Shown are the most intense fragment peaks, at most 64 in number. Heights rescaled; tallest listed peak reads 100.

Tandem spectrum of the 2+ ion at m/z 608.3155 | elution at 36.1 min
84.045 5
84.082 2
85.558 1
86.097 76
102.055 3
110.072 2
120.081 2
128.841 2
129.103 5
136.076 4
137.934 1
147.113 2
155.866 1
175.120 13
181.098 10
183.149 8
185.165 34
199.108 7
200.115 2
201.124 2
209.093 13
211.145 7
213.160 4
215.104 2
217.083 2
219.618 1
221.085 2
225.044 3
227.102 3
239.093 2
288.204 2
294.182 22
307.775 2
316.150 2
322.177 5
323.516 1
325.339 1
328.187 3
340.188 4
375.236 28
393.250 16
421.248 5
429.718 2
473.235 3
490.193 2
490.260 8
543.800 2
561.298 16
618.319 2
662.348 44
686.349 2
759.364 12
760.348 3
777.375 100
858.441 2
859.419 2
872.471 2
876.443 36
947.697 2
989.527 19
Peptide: EPLVDTADSLR
Est. probability: 99%
PTMs: none | Error: +1.8 ppm | Cleavages seen: 10 of 10 | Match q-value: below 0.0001 | Residues the ladder does not order: none
Matched peaks: y1 +R 175.120, y2 +L 288.204, y3 +S 375.236, y4 +D 490.260, y5 +A 561.298, y6 +T 662.348, y7 +D 777.375, y8 +V 876.443, y9 +L 989.527, y10²⁺ +P 543.800, b2 +EP 227.102, b3 +L 340.188, y4-NH3 473.235, y7-H2O 759.364, y7-NH3 760.348, y8-H2O 858.441, y8-NH3 859.419, y8-H2O²⁺ 429.718, b2-H2O 209.093, b3-H2O 322.177, b4-H2O 421.248, a1 102.055, a2 199.108, int PL-CO 183.149, int LV-CO 185.165, int SL 201.124, int PL 211.145, int LV 213.160, int VD 215.104, int DT 217.083, int VDT 316.150, int LVD 328.187, imm E-H2O 84.045, imm L/I 86.097

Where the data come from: The sample analysed here came from Fusarium graminearum. Recorded for this sample: extract: stress granule-enriched fraction. The digest was prepared with trypsin. Mass spectrometer used: Q Exactive.